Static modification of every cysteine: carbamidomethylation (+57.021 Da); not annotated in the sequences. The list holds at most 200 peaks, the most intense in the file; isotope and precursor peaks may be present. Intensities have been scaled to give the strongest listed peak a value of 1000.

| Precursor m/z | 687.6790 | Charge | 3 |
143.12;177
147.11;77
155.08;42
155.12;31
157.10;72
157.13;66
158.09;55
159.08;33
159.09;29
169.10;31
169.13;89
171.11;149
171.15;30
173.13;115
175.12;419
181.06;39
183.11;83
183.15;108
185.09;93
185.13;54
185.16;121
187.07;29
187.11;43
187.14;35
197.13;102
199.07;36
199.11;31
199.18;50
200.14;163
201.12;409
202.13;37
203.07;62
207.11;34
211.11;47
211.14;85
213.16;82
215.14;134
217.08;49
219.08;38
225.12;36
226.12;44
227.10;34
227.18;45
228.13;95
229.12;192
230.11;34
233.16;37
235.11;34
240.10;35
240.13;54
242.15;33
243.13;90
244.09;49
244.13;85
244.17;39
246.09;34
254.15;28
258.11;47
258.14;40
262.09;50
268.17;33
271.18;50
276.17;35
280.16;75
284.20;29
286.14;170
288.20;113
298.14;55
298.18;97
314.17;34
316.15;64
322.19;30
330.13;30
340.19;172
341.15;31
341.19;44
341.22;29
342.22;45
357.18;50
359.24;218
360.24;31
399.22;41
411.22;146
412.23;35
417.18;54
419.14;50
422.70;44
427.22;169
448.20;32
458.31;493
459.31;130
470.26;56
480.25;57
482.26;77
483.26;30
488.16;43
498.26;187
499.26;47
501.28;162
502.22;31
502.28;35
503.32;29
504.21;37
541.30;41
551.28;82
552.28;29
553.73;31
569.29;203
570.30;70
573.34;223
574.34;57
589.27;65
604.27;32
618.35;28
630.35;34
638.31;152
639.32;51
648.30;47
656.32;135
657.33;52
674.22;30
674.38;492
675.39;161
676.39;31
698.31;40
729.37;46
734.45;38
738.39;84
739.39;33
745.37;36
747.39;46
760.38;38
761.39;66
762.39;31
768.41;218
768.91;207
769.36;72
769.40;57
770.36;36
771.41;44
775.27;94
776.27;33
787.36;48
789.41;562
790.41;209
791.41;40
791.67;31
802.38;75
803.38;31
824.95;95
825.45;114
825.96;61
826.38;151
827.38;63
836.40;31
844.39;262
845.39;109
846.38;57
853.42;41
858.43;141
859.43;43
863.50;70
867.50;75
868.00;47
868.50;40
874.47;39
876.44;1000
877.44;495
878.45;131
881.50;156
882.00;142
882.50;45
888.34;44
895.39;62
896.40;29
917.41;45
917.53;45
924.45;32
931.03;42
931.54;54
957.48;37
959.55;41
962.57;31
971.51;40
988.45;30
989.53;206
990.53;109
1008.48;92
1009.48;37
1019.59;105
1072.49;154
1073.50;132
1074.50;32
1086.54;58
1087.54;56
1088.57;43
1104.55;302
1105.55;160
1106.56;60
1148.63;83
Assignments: [(175.12, "y1"), (288.20, "y2"), (359.24, "y3"), (458.31, "y4"), (573.34, "y5"), (674.38, "y6"), (789.41, "y7"), (876.44, "y8"), (989.53, "y9"), (1104.55, "y10"), (185.09, "b2"), (298.18, "b3"), (427.22, "b4"), (498.26, "b5"), (569.29, "b6"), (656.32, "b7"), (787.36, "b8"), (844.39, "b9"), (957.48, "b10"), (1072.49, "b11"), (158.09, "y1-NH3"), (271.18, "y2-NH3"), (342.22, "y3-NH3"), (858.43, "y8-H2O"), (971.51, "y9-H2O"), (1086.54, "y10-H2O"), (280.16, "b3-H2O"), (480.25, "b5-H2O"), (551.28, "b6-H2O"), (638.31, "b7-H2O"), (769.36, "b8-H2O"), (826.38, "b9-H2O"), (157.10, "a2"), (399.22, "a4"), (470.26, "a5"), (541.30, "a6"), (143.12, "internal GI-CO"), (157.13, "internal AI-CO"), (159.08, "internal AS"), (171.11, "internal GI"), (173.13, "internal LS-CO"), (183.11, "internal LS-H2O"), (183.15, "internal PL-CO"), (185.13, "internal AI"), (199.07, "internal DT-H2O"), (201.12, "internal LS"), (203.07, "internal SD"), (211.14, "internal PL"), (215.14, "internal LE-CO"), (217.08, "internal DT"), (219.08, "internal SM"), (225.12, "internal LE-H2O"), (229.12, "internal ID"), (230.11, "internal AAS"), (243.13, "internal LE"), (284.20, "internal VAI"), (286.14, "internal GID"), (298.14, "internal DLS-H2O"), (314.17, "internal LEA"), (316.15, "internal DLS"), (340.19, "internal PLE"), (411.22, "internal PLEA"), (417.18, "internal MGID"), (419.14, "internal SDTD"), (482.26, "internal PLEAA"), (202.13, "internal LS iso1"), (341.19, "internal PLE iso1"), (360.24, "y3 iso1"), (412.23, "internal PLEA iso1"), (459.31, "y4 iso1"), (483.26, "internal PLEAA iso1"), (499.26, "b5 iso1"), (552.28, "b6-H2O iso1"), (570.30, "b6 iso1"), (574.34, "y5 iso1"), (639.32, "b7-H2O iso1"), (657.33, "b7 iso1"), (675.39, "y6 iso1"), (676.39, "y6 iso2"), (770.36, "b8-H2O iso1"), (790.41, "y7 iso1"), (791.41, "y7 iso2"), (827.38, "b9-H2O iso1"), (845.39, "b9 iso1"), (859.43, "y8-H2O iso1"), (877.44, "y8 iso1"), (878.45, "y8 iso2"), (990.53, "y9 iso1"), (1073.50, "b11 iso1"), (1074.50, "b11 iso2"), (1087.54, "y10-H2O iso1"), (1105.55, "y10 iso1"), (1106.56, "y10 iso2")]
Candidates, best first:
* SPLEAASMGIDLSDTDVAIR | 99%
Modifications: none
Matched intensity: 67%
Backbone bonds with an ion: 18 of 19
Taxon: Acetivibrio thermocellus
Neutral mass: 2060.015 Da
Residues whose order the peaks leave open: S1-P2

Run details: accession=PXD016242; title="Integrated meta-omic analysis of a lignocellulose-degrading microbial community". Recorded for this sample: organism: SEM1b microbial consortium (Ruminiclostridium thermocellum, Coprothermobacter proteolyticus, Methanothermobacter thermautotrophicus and others); material: cells from culture; medium: spruce cellulose medium; time: 18 h. Protease for the digest: trypsin. The measurements used Q Exactive as the mass spectrometer and HCD for fragmentation.